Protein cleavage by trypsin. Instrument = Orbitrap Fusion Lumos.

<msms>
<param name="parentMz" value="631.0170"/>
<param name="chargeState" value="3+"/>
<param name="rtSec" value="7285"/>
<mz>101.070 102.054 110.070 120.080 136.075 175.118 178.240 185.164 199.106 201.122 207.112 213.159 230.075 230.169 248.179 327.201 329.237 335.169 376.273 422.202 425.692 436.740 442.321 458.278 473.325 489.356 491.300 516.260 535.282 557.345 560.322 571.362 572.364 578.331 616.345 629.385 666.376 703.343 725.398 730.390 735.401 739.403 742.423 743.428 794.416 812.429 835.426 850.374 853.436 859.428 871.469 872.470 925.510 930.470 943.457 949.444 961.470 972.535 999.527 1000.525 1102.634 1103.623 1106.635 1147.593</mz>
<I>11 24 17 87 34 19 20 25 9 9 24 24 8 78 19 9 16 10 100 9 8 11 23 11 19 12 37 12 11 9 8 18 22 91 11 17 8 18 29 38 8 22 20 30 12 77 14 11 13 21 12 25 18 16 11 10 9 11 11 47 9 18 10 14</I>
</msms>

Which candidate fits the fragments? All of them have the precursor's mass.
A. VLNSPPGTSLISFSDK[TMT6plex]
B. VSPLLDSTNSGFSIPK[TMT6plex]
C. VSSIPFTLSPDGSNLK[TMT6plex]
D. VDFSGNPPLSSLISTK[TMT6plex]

A. Matched b and y ions: 10 for A, 2 for B, 2 for C and 1 for D.

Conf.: 0.99
Fragment ions:
376.27,y1
578.33,y3
120.08,imm(F)
230.17,intact tag
812.43,y5
491.30,y2
725.40,y4
185.16,a2
213.16,b2
739.40,y12²⁺
925.51,y6
835.43,b9-H2O
853.44,b9
794.42,y5-H2O
201.12,internal-SL
327.20,b3
560.32,y3-H2O